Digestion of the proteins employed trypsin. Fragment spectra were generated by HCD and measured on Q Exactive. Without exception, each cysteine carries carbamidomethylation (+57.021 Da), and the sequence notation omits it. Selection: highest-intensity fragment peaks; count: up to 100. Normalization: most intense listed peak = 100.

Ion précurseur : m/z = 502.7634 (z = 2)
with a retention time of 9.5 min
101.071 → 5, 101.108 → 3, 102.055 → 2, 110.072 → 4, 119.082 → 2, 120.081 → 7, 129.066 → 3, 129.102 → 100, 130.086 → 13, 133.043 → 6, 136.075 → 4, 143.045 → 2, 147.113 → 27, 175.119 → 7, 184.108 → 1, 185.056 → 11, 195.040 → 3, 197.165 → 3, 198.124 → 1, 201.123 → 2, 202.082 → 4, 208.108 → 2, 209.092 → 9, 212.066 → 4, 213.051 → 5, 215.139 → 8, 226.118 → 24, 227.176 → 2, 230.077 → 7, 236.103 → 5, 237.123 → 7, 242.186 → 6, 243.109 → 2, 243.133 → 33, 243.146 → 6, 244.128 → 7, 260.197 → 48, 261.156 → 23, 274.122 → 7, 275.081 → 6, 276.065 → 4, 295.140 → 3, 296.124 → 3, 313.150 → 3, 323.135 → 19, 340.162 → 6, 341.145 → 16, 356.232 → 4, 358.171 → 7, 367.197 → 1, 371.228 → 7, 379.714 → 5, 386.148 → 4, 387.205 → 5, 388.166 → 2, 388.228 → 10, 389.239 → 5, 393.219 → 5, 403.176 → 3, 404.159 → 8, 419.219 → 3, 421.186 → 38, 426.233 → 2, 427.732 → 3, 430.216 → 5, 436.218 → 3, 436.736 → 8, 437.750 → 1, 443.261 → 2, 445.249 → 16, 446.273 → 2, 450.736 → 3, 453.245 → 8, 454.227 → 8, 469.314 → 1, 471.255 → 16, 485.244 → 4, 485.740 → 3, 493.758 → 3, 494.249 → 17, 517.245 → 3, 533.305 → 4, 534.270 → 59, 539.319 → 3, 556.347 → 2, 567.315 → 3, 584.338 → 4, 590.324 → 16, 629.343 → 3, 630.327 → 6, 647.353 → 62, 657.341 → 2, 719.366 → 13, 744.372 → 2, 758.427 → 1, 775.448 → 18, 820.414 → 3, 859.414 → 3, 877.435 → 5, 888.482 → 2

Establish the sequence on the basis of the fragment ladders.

The precursor has m/z 502.7634 and charge 2+, which gives a neutral mass of 1003.512 Da.

y series, reading in from the C-terminus, initial value water plus a proton (19.018):
y1 147.113: +128.095 = K
y2 261.156: +114.043 = N
y3 421.186: +160.030 = C(+57.02)
y4 534.270: +113.084 = L/I
y5 647.353: +113.083 = L/I
y6 775.448: +128.095 = K
Delta mass, final y ion to intact peptide (MH+): 229.07 = a gap consistent with D + N

b ladder from the N-terminus, baseline proton = 1.007:
b2 230.077: +229.070 = a gap consistent with D + N
b3 358.171: +128.094 = K
b4 471.255: +113.084 = L/I
b5 584.338: +113.083 = L/I
b6 744.372: +160.034 = C(+57.02)
From the last b ion to the whole peptide (MH+, less water): 242.14 = a gap consistent with E + L/I, or K + N

So far the sequence reads [229.070]KLLCNK, with masses in place of the unread parts. Any L could be I.

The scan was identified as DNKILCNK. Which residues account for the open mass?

229.070 = DN (calculated 229.070)
Calculated mass 1003.512 Da; observed 1003.512 Da.

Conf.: 99%
Ion assignments: 101.11 = imm K, 129.10 = y1-H2O, 130.09 = y1-NH3, 133.04 = imm C(cam), 147.11 = y1, 202.08 = a2, 212.07 = b2-H2O, 213.05 = b2-NH3, 227.18 = IL internal, 230.08 = b2, 242.19 = KI internal, 243.15 = y2-H2O, 244.13 = y2-NH3, 261.16 = y2, 274.12 = LC internal, 275.08 = CN internal, 340.16 = b3-H2O, 341.15 = b3-NH3, 358.17 = b3, 379.71 = y6-NH3++, 387.21 = ILC internal, 388.17 = LCN internal, 388.23 = y6++, 403.18 = y3-H2O, 404.16 = y3-NH3, 421.19 = y3, 436.74 = y7-NH3++, 443.26 = a4, 445.25 = y7++, 453.25 = b4-H2O, 454.23 = b4-NH3, 469.31 = NKIL internal, 471.26 = b4, 493.76 = precursor-H2O++, 494.25 = precursor-NH3++, 517.25 = y4-NH3, 534.27 = y4, 556.35 = a5, 567.32 = b5-NH3, 584.34 = b5, 630.33 = y5-NH3, 647.35 = y5, 744.37 = b6, 758.43 = y6-NH3, 775.45 = y6